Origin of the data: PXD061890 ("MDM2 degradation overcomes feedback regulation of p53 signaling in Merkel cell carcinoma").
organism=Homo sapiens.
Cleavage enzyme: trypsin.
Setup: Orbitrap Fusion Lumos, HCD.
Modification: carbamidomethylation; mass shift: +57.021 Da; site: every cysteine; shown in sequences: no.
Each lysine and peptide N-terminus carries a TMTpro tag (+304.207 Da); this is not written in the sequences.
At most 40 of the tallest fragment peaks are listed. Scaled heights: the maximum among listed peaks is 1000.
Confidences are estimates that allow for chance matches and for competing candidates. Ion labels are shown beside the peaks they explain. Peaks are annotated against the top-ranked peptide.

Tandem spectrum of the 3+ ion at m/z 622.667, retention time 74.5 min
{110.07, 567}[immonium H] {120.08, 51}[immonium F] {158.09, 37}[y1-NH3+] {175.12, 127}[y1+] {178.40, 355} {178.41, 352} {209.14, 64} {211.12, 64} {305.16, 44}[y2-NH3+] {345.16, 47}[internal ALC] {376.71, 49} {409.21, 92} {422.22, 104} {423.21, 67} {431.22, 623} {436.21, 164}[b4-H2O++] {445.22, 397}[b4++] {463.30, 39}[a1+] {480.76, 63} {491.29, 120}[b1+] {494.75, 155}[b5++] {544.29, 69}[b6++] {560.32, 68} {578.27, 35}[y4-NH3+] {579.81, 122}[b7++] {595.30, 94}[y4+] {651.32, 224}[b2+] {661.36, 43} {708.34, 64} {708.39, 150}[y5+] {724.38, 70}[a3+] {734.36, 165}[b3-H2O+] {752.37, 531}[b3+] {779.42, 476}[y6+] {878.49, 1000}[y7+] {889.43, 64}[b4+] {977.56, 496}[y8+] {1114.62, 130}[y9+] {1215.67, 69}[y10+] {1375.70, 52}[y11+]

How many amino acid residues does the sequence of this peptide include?
It has 12 residues.

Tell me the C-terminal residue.
Arginine, symbol R.

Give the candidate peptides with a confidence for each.
WCTHVVALCLFR
Est. probability: 0.99